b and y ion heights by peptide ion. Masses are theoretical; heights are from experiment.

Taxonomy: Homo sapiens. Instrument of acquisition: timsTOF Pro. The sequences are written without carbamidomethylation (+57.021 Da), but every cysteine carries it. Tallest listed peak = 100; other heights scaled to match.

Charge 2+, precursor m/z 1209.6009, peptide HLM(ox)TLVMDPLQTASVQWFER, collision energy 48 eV
-----
  251.15 [24%] [b2]
  398.19 [48%] [b3]
  451.23 [100%] [y3]
  499.23 [32%] [b4]
  612.32 [57%] [b5]
  637.31 [14%] [y4]
  711.39 [28%] [b6]
  765.37 [17%] [y5]
  842.43 [66%] [b7]
  864.44 [26%] [y6]
  951.47 [31%] [y7]
  957.45 [46%] [b8]
  1022.51 [73%] [y8]
  1251.61 [69%] [y10]
-----

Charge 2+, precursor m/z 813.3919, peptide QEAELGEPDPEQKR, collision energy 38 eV
-----
  303.21 [14%] [y2]
  329.15 [36%] [b3]
  431.27 [12%] [y3]
  458.19 [39%] [b4]
  571.27 [21%] [b5]
  628.29 [3%] [b6]
  657.37 [100%] [y5]
  757.34 [21%] [b7]
  772.39 [19%] [y6]
  869.45 [42%] [y7]
  969.42 [11%] [b9]
  998.49 [8%] [y8]
  1055.51 [22%] [y9]
  1066.47 [3%] [b10]
  1168.60 [6%] [y10]
  1297.64 [11%] [y11]
  1368.68 [3%] [y12]
-----

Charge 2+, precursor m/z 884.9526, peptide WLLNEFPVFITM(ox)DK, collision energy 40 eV
-----
  300.17 [50%] [b2]
  413.25 [43%] [b3]
  510.22 [78%] [y4]
  527.30 [45%] [b4]
  623.31 [83%] [y5]
  656.34 [55%] [b5]
  770.38 [24%] [y6]
  803.41 [67%] [b6]
  966.50 [100%] [y8]
  1113.56 [35%] [y9]
  1146.60 [31%] [b9]
  1242.61 [13%] [y10]
  1356.65 [60%] [y11]
  1469.73 [14%] [y12]
  1582.82 [40%] [y13]
-----

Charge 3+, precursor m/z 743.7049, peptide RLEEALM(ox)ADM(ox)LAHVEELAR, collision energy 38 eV
-----
  246.16 [41%] [y2]
  356.70 [40%] [b6 2+]
  359.24 [48%] [y3]
  399.24 [10%] [b3]
  427.23 [58%] [y7 2+]
  430.22 [40%] [b7 2+]
  462.75 [53%] [y8 2+]
  465.74 [29%] [b8 2+]
  488.28 [34%] [y4]
  519.29 [35%] [y9 2+]
  523.25 [35%] [b9 2+]
  528.28 [39%] [b4]
  592.81 [27%] [y10 2+]
  596.77 [48%] [b10 2+]
  599.31 [82%] [b5]
  617.33 [100%] [y5]
  650.32 [23%] [y11 2+]
  685.84 [21%] [y12 2+]
  712.40 [33%] [b6]
  716.39 [60%] [y6]
  757.36 [60%] [b13 2+]
  759.36 [17%] [y13 2+]
  806.89 [17%] [b14 2+]
  815.90 [29%] [y14 2+]
  853.45 [29%] [y7]
  859.43 [33%] [b7]
  871.42 [32%] [b15 2+]
  924.49 [39%] [y8]
  930.47 [25%] [b8]
  1028.00 [27%] [b18 2+]
  1037.57 [18%] [y9]
  1045.50 [13%] [b9]
  1192.53 [15%] [b10]
  1299.64 [22%] [y11]
  1376.65 [10%] [b12]
-----

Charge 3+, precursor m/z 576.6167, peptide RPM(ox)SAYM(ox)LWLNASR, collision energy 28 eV
-----
  430.24 [50%] [y7 2+]
  435.19 [100%] [b7 2+]
  447.23 [60%] [y4]
  559.27 [64%] [b5]
  560.32 [78%] [y5]
  722.33 [38%] [b6]
  746.39 [100%] [y6]
  777.37 [49%] [b13 2+]
  859.48 [12%] [y7]
  869.36 [83%] [b7]
  982.45 [58%] [b8]
-----

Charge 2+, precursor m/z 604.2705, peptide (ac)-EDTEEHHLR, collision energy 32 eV
-----
  287.09 [27%] [b2]
  288.20 [49%] [y2]
  388.14 [14%] [b3]
  425.26 [88%] [y3]
  517.18 [35%] [b4]
  562.32 [100%] [y4]
  646.22 [27%] [b5]
  691.36 [44%] [y5]
  783.28 [25%] [b6]
  820.41 [55%] [y6]
  920.34 [19%] [b7]
  921.45 [61%] [y7]
  1033.42 [11%] [b8]
  1036.48 [5%] [y8]
-----

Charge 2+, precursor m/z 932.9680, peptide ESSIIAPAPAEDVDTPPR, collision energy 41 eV
-----
  304.11 [64%] [b3]
  369.22 [43%] [y3]
  417.20 [100%] [b4]
  470.27 [63%] [y4]
  530.28 [99%] [b5]
  585.30 [58%] [y5]
  601.32 [98%] [b6]
  684.37 [42%] [y6]
  698.37 [43%] [b7]
  769.41 [37%] [b8]
  799.39 [10%] [y7]
  937.50 [27%] [b10]
  1096.53 [61%] [y10]
  1167.56 [49%] [y11]
  1264.62 [99%] [y12]
  1335.65 [43%] [y13]
  1448.74 [48%] [y14]
-----

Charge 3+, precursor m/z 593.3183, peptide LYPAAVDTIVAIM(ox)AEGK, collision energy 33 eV
-----
  204.13 [68%] [y2]
  277.15 [51%] [b2]
  333.18 [73%] [y3]
  404.21 [90%] [y4]
  474.27 [89%] [y9 2+]
  516.28 [61%] [b5]
  551.25 [64%] [y5]
  582.30 [64%] [y11 2+]
  615.35 [55%] [b6]
  664.33 [65%] [y6]
  667.36 [55%] [y13 2+]
  735.37 [92%] [y7]
  831.42 [32%] [b8]
  834.44 [38%] [y8]
  944.51 [100%] [b9]
  947.52 [42%] [y9]
-----

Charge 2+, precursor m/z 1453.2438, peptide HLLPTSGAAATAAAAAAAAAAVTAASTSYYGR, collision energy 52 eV
-----
  364.23 [100%] [b3]
  777.43 [20%] [b8]
  904.42 [90%] [y8]
  919.50 [73%] [b10]
  1020.55 [45%] [b11]
  1091.58 [44%] [b12]
  1162.62 [26%] [b13]
  1233.66 [30%] [b14]
  1317.64 [12%] [y13]
  1659.88 [34%] [b20]
-----